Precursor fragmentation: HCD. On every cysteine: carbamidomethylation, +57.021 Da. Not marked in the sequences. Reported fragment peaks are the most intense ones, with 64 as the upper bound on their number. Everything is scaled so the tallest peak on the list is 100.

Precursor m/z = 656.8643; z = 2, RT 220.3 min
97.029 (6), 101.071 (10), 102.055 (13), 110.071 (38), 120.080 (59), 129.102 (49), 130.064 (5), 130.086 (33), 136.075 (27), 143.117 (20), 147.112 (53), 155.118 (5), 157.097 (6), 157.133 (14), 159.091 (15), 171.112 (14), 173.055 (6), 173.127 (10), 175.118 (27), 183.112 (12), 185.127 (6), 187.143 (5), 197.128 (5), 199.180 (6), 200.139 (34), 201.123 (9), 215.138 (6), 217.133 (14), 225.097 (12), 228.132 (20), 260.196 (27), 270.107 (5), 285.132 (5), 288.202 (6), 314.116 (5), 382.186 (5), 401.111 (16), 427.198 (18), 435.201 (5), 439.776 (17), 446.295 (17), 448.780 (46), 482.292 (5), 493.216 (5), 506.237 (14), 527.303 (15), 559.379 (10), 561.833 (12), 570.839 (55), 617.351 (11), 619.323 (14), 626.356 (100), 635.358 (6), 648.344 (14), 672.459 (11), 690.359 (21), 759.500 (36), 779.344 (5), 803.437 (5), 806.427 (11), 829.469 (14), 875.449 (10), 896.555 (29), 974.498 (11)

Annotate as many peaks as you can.
  147.112 y1 +K
  260.196 y2 +L
  446.295 y4 +SV
  559.379 y5 +L
  672.459 y6 +I
  759.500 y7 +S
  896.555 y8 +H
  448.780 y8^2+
  570.839 y10^2+ +PF
  173.055 b1 +(carb)-E
  270.107 b2 +P
  129.102 y1-H2O
  130.086 y1-NH3
  439.776 y8-H2O^2+
  561.833 y10-H2O^2+
  648.344 precursor-NH3^2+
  173.127 internal SI-CO
  183.112 internal SI-H2O
  201.123 internal SI
  225.097 internal HS
  285.132 internal FH
  382.186 internal PFH
  102.055 immonium E
  110.071 immonium H
  120.080 immonium F

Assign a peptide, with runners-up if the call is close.
1) (carb)-EPFHSILSVLK | 99%

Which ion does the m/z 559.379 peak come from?
m/z 559.379 = y5; the last 5 residues (LSVLK), charge 1+.

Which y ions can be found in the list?
y1, y2, y4, y5, y6, y7, y8 and y10.

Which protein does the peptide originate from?
NAD(P)H-hydrate epimerase (NAXE, Q8NCW5), residues 198 to 208.